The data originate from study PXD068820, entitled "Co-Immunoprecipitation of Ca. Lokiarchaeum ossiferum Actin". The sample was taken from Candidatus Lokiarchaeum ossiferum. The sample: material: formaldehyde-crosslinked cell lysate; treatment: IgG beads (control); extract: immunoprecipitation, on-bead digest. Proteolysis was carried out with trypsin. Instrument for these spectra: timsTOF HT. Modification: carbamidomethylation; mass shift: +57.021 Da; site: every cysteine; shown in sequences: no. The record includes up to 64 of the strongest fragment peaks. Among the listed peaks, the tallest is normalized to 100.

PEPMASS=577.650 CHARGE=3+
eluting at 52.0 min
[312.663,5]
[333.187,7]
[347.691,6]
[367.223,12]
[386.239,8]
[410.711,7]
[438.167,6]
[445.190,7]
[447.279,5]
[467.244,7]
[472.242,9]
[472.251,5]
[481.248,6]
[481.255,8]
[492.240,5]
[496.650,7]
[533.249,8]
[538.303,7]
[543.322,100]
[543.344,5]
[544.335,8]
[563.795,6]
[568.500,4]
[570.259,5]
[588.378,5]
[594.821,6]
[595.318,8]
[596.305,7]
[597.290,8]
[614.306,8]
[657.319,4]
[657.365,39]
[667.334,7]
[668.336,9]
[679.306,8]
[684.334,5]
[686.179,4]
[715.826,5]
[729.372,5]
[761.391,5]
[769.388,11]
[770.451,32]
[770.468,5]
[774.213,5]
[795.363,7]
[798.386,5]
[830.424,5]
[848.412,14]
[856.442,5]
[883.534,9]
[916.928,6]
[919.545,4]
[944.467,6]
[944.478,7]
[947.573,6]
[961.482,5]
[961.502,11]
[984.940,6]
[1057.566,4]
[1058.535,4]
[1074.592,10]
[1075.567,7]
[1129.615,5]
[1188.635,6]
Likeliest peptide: QKEDISFLLNPIASR (0.90)
PTMs: none | Backbone bonds with an ion: 6 of 14 | From protein: Acetate--CoA ligase [ADP-forming] II subunit alpha (NEF87_004163, A0ABY6HWH2) | Species: Candidatus Lokiarchaeum | Precursor neutral mass: 1729.928 Da
Ions assigned: 333.187 -> y3, 445.190 -> internal EDIS, 472.251 -> b8-H2O^2, 481.255 -> b8^2, 543.322 -> y5, 594.821 -> b10^2, 595.318 -> b10^2 isotope, 596.305 -> b5-H2O, 597.290 -> b5-NH3, 614.306 -> b5, 657.365 -> y6, 729.372 -> y13-NH3^2, 770.451 -> y7, 848.412 -> b7, 883.534 -> y8, 944.478 -> b8-NH3, 961.502 -> b8, 1057.566 -> b9-NH3, 1074.592 -> b9, 1188.635 -> b10